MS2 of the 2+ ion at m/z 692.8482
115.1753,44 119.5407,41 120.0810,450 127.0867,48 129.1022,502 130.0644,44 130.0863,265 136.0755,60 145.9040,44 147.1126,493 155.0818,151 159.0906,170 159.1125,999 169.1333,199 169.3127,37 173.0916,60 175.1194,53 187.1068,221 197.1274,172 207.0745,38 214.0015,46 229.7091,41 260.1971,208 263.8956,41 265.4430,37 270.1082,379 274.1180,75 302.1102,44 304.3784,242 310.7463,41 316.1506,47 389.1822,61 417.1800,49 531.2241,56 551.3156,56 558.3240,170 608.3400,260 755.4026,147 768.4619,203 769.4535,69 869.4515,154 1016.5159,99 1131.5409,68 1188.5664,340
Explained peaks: y1 +K = 147.1126, y2 +L = 260.1971, y5 +SGF = 551.3156, y6 +G = 608.3400, y7 +F = 755.4026, y8 +N = 869.4515, y9 +F = 1016.5159, y10 +D = 1131.5409, y11 +G = 1188.5664, b2 +VP = 197.1274, y1-H2O = 129.1022, y1-NH3 = 130.0863, a2 = 169.1333, int. PG-CO = 127.0867, int. PG = 155.0818, int. PGD = 270.1082, F immonium = 120.0810
Call: VPGDFNFGSGFLK (confidence 0.99)
Modified residues: none
Chemical formula: C66H93N15O18
Monoisotopic mass: 1383.6823 Da
Precursor error: -0.3 ppm
Share of listed intensity explained: 57%
Cleavages seen: 9 of 12
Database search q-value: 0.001
Stretches of unproven order: V1-P2, S9-F11

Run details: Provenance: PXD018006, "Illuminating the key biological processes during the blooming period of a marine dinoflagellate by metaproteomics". The origin of the sample is Prorocentrum donghaiense. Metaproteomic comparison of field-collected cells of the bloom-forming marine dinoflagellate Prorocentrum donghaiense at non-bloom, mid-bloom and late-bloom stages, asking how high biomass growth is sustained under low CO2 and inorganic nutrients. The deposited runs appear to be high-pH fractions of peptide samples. Proteins were proteolysed with trypsin. Precursors were fragmented using HCD; instrument: Q Exactive HF.